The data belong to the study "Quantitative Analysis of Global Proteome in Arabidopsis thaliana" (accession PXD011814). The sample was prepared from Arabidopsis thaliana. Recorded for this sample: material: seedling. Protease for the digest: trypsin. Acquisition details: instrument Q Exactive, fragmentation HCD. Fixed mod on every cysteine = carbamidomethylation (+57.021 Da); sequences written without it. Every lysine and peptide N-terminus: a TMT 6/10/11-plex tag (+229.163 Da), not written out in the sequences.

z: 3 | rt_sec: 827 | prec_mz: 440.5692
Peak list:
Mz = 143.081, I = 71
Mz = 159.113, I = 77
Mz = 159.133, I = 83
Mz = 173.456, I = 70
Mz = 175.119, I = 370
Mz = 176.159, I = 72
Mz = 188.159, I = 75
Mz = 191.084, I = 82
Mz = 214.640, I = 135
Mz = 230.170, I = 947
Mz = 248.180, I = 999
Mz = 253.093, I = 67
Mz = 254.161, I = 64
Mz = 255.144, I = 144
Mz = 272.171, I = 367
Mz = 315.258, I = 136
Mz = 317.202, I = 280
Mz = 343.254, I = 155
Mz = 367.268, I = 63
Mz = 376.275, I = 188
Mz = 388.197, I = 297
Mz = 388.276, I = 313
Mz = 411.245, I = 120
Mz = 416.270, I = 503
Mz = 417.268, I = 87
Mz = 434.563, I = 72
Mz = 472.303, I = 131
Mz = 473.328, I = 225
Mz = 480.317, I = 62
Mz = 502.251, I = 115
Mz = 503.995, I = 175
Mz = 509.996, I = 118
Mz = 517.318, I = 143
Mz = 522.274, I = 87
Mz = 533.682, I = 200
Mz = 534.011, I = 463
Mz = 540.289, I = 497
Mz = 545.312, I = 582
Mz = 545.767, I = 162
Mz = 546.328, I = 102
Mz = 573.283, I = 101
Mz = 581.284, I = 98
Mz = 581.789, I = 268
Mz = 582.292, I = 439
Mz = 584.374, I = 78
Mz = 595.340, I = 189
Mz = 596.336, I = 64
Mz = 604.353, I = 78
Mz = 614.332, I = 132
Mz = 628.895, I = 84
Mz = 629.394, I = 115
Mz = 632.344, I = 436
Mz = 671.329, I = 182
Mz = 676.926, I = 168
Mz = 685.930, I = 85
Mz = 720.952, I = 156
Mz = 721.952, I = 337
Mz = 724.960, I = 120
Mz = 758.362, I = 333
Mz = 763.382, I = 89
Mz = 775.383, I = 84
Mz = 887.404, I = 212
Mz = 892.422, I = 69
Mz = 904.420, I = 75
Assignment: SVESMERPR
Posterior probability: 99%
Elemental formula: C51[13C]4H95N16[15N]O18S
Mass error: -0.6 ppm
Cleavages seen: 8 of 8
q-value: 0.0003
Peak identities:
y1 175.12
y3++ 214.64
whole tag 230.17
y2-H2O 254.16
y2-NH3 255.14
y2 272.17
b1 317.20
y6++ 388.20
a2 388.28
y3-NH3 411.25
b2 416.27
prec-H2O+++ 434.56
y8++ 502.25
a3 517.32
y4-NH3 540.29
b3 545.31
a4 604.35
b4-H2O 614.33
b4 632.34
y5-NH3 671.33
y6-NH3 758.36
b5 763.38
y6 775.38
y7-NH3 887.40
b6 892.42
y7 904.42